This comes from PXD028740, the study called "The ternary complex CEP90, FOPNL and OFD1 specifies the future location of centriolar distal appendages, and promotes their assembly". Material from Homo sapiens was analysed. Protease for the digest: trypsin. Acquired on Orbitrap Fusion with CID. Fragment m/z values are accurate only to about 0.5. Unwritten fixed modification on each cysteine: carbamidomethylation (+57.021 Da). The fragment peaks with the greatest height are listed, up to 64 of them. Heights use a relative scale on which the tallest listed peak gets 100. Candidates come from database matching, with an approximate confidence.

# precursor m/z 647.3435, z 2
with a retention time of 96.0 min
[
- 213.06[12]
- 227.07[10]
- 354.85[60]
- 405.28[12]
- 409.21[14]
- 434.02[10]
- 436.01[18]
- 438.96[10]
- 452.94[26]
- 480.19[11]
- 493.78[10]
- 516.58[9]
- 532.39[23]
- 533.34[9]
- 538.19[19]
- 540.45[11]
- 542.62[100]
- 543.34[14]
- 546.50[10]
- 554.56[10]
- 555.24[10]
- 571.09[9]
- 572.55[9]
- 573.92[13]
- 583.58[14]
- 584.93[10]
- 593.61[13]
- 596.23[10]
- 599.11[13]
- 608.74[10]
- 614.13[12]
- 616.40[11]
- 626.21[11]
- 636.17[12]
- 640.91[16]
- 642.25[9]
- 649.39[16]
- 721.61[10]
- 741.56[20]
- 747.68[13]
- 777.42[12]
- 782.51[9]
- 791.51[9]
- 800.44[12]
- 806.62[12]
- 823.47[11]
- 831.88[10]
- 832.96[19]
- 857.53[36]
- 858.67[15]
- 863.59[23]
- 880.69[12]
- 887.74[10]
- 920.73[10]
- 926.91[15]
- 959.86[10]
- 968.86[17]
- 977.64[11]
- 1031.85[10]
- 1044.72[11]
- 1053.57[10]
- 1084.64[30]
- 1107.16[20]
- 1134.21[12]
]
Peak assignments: no ion series assigned
Best candidate: no peptide assigned
Precursor neutral mass: 1292.672 Da